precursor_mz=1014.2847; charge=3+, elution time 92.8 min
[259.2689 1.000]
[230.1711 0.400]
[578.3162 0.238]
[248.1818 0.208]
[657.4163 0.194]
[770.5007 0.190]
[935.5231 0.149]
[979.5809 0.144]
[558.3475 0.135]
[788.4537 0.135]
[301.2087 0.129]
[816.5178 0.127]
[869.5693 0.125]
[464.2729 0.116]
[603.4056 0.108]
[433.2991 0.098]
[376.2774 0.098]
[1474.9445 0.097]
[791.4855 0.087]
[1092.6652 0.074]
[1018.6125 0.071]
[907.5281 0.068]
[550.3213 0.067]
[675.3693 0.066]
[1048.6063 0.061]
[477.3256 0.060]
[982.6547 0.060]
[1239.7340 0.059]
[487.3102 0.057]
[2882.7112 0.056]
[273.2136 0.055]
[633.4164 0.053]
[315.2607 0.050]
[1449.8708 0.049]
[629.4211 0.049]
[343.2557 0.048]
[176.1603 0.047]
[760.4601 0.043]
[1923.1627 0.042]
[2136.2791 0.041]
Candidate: [TMT6plex]-LGSAVIVLGAVQNDK[TMT6plex]VNISAGVTK[TMT6plex]
Posterior probability: 99%
Modified residues: a TMT 6/10/11-plex tag on the N-terminus, a TMT 6/10/11-plex tag on K15 and a TMT 6/10/11-plex tag on K24 | Formula: C127[13C]12H241N32[15N]3O39 | Calculated mass: 3039.8265 Da | Precursor mass error: +1.9 ppm | Share of listed intensity explained: 37% | Organism: Bacillus subtilis | Neutral mass: 3039.832 Da | Stretches of unproven order: G2-S3, G9-D14, K15-V16, N17-I18, S19-A20, G21-V22
Peak labels: 376.2774 -> y1, 477.3256 -> y2, 633.4164 -> y4, 791.4855 -> y6, 1018.6125 -> y8, 1474.9445 -> y10, 343.2557 -> b1, 487.3102 -> b3, 558.3475 -> b4, 657.4163 -> b5, 770.5007 -> b6, 869.5693 -> b7, 982.6547 -> b8, 907.5281 -> y13-18^2, 315.2607 -> a1, 629.4211 -> a5, 230.1711 -> cleaved tag

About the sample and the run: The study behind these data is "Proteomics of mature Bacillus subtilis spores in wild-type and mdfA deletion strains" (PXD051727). Source species: Bacillus subtilis PY79. Sample conditions: strain: PY79; material: mature spores; extract: high pH reversed-phase peptide fraction; fraction: 8. Digestion protease: trypsin. MS/MS acquired on Orbitrap Fusion.